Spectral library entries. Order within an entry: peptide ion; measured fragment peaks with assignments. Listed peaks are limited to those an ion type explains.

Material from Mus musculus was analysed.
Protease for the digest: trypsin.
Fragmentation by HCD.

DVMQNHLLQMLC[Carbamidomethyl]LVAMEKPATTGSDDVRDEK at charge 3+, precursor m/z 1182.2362
> 646.350 (24) y5
> 725.293 (8) b6
> 742.337 (12) b12(2+)
> 759.866 (10) y14(2+)
> 761.376 (10) y6
> 798.884 (8) b13(2+)
> 838.383 (15) b7
> 848.416 (8) b14(2+)
> 925.426 (8) y17(2+)
> 951.467 (19) b8
> 1079.526 (14) b9
> 1121.500 (8) y10
> 1176.242 (39) p-18(3+)
> 1210.568 (9) b10
> 1233.590 (9) y22(2+)
> 1297.607 (10) y23(2+)
> 1323.644 (15) b11
> 1354.164 (12) y24(2+)
> 1372.654 (9) y13-18
> 1390.643 (100) y13
> 1401.674 (8) y25-18(2+)
> 1410.717 (26) y25(2+)
> 1450.162 (8) b26(2+)
> 1483.682 (8) b12
> 1518.724 (14) y14
> 1647.764 (9) y15
> 1695.837 (12) b14
> 1766.848 (15) b15
> 1849.867 (13) y17
How sure: confident

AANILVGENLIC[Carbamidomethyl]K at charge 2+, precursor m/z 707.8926
> 129.102 (38) y1-18
> 130.086 (20) y1-17
> 143.082 (18) b2
> 147.113 (31) y1
> 257.124 (100) b3
> 299.172 (12) ANI internal
> 307.143 (50) y2
> 341.219 (10) NIL internal
> 342.214 (42) a4
> 370.208 (47) b4
> 414.197 (15) GENL internal
> 420.227 (20) y3
> 483.292 (14) b5
> 647.348 (10) y5
> 833.418 (64) y7
> 932.489 (70) y8
> 1045.572 (42) y9
How sure: confident

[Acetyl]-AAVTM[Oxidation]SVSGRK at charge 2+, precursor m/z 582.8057
> 84.081 (41) immonium K-17
> 129.102 (89) y1-18
> 130.086 (33) y1-17
> 143.118 (23) AV-28 internal
> 147.113 (55) y1
> 171.112 (16) AV internal
> 173.128 (13) VT-28 internal
> 183.112 (12) VT-18 internal
> 185.092 (100) b2
> 201.123 (22) VT internal
> 256.165 (44) a3
> 284.160 (66) b3
> 303.212 (10) y2
> 360.235 (10) y3
> 367.197 (24) b4-18
> 385.210 (29) b4
> 390.704 (13) y7(2+)
> 409.230 (25) y8-64(2+)
> 441.228 (57) y8(2+)
> 447.266 (41) y4
> 458.761 (15) y9-64(2+)
> 490.766 (25) y9(2+)
> 494.279 (12) y10-64(2+)
> 526.277 (21) y10(2+)
> 546.328 (19) y5
> 550.810 (43) p-64(2+)
> 574.293 (23) p-17(2+)
> 633.371 (67) y6
> 716.404 (31) y7-64
> 780.405 (35) y7
> 817.452 (69) y8-64
> 881.451 (77) y8
How sure: confident